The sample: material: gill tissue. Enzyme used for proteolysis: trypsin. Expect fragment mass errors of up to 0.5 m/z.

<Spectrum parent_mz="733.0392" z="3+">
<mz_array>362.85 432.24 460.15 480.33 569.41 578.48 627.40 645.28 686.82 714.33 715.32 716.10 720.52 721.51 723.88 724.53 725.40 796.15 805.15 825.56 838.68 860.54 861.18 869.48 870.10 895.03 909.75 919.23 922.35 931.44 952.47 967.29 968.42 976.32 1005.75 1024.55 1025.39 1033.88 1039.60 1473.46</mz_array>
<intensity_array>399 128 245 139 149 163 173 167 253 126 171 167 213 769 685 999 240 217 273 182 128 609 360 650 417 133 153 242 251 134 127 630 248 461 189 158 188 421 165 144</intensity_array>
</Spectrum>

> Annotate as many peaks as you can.
480.33 y4, 627.40 y5, 724.53 y6, 362.85 y6 2+, 825.56 y7, 578.48 y10 2+, 805.15 y14 2+, 869.48 y15 2+, 919.23 y16 2+, 976.32 y17 2+, 1033.88 y18 2+, 460.15 b4, 686.82 b12 2+, 895.03 b16 2+, 569.41 y10-H2O 2+, 796.15 y14-H2O 2+, 860.54 y15-H2O 2+, 967.29 y17-H2O 2+, 432.24 a4, 1024.55 b9-H2O or y18-H2O 2+, 725.40 y6 isotope

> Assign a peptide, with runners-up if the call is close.
1. MDNVEINIISKDTPFAFSR	99%